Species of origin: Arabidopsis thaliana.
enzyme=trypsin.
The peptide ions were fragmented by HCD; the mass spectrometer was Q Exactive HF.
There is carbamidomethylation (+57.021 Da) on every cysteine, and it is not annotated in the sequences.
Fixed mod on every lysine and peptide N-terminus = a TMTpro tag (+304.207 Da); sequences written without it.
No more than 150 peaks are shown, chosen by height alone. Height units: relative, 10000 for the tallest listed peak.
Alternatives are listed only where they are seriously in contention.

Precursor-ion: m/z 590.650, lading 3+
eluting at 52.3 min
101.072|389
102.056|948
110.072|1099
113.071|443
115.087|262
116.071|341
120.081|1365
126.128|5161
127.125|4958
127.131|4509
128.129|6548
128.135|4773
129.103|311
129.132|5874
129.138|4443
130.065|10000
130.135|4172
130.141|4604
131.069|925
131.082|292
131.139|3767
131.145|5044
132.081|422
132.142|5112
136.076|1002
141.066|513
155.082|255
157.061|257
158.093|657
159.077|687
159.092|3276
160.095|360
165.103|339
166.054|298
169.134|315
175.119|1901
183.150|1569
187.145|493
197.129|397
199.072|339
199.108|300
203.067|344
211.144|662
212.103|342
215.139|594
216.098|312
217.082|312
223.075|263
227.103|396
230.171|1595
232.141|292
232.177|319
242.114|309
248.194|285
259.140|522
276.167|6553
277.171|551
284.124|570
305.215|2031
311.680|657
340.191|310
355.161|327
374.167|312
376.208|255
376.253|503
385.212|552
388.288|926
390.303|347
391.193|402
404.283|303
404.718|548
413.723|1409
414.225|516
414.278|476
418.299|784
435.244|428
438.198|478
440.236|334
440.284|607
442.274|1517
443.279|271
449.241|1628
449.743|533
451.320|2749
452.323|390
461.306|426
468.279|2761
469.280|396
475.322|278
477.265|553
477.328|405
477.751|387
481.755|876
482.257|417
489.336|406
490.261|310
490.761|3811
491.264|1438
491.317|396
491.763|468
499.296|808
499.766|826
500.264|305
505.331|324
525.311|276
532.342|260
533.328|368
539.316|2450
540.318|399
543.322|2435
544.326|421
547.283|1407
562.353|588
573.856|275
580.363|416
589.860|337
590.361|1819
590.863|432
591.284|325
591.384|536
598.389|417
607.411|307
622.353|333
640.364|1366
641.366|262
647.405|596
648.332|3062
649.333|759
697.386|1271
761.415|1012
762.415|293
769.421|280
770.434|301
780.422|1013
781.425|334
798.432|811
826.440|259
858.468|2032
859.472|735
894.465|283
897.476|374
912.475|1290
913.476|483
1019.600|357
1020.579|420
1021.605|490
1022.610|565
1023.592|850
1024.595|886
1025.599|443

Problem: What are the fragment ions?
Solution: 175.119 y1 +R; 276.167 y2 +T; 391.193 y3 +D; 490.261 y4 +V; 547.283 y5 +G; 648.332 y6 +T; 761.415 y7 +L; 858.468 y8 +P; 468.279 b1 +Y; 539.316 b2 +A; 640.364 b3 +T; 697.386 b4 +G; 798.432 b5 +T; 912.475 b6 +N; 158.093 y1-17; 259.140 y2-17; 374.167 y3-17; 477.751 y9-18(2+); 622.353 b3-18; 780.422 b5-18; 894.465 b6-18; 440.284 a1; 770.434 a5; 136.076 imm Y; 305.215 whole tag; 126.128 tag reporter; 127.125 tag reporter; 127.131 tag reporter; 128.129 tag reporter; 128.135 tag reporter; 129.132 tag reporter; 129.138 tag reporter; 130.135 tag reporter; 130.141 tag reporter; 131.139 tag reporter; 131.145 tag reporter; 132.142 tag reporter; 277.171 y2 isotope; 469.280 b1 isotope; 540.318 b2 isotope; 641.366 b3 isotope; 649.333 y6 isotope; 762.415 y7 isotope; 781.425 b5-18 isotope; 859.472 y8 isotope; 913.476 b6 isotope

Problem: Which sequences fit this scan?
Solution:
1) YATGTNPLTGVDTR (prob. 0.99)

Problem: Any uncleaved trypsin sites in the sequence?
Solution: No missed sites.

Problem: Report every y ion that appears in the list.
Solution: y1, y2, y3, y4, y5, y6, y7 and y8.

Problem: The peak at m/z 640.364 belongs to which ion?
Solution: m/z: 640.364 | Ion: b3 | Description: the first 3 residues (YAT), charge 1+